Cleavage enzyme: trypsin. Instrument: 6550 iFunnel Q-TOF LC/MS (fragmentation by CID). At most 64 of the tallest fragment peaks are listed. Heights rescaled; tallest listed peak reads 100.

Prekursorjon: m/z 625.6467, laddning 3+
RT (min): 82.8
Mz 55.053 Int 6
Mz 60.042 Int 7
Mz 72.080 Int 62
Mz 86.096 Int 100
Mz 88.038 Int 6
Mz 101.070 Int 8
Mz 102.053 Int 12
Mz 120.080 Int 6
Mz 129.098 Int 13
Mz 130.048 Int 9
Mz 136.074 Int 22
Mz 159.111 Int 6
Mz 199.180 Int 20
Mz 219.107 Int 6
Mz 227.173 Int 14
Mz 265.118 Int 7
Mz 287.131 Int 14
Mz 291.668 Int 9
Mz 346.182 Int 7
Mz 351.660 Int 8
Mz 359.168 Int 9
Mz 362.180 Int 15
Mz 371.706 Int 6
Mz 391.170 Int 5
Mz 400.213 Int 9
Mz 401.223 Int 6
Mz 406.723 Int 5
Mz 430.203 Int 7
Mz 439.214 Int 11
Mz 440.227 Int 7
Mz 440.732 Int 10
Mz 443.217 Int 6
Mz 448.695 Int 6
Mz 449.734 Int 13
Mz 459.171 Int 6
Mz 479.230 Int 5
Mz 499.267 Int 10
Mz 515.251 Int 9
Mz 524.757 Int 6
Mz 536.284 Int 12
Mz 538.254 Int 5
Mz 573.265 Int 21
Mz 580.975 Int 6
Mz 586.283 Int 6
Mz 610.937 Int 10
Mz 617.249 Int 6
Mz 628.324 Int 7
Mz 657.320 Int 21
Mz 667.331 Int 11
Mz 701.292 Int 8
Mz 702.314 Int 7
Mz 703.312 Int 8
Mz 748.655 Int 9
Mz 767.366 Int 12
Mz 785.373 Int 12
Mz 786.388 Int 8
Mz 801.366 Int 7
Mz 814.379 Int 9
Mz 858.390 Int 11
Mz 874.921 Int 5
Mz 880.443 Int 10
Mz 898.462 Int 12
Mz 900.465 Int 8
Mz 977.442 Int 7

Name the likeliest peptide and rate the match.
IIEEAEEYIQAFYEK 90%

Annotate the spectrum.
imm. L/I at 86.10; imm. Y at 136.07; y(5) at 657.32; a(2) at 199.18; b(2) at 227.17; y(7)^2 at 449.73; y(6)-H2O at 767.37; y(7) at 898.46; imm. E at 102.05; y(6) at 785.37; y(3) at 439.21; b(6)-H2O at 667.33; y(7)-H2O at 880.44; y(7)-H2O^2 at 440.73; b(7) at 814.38; a(7) at 786.39; imm. Q at 101.07; b(8) at 977.44; imm. F at 120.08; y(4) at 586.28; int(EEAE) at 459.17

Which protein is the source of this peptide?
Clathrin light chain (L484_012108, W9RNL7, Morus notabilis), residues 151 to 165.

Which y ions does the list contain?
y3, y4, y5, y6 and y7.

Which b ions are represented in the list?
b2, b7 and b8.

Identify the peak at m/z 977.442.
The identity of the m/z 977.442 peak is b(8): the first 8 residues (IIEEAEEY), charge 1+.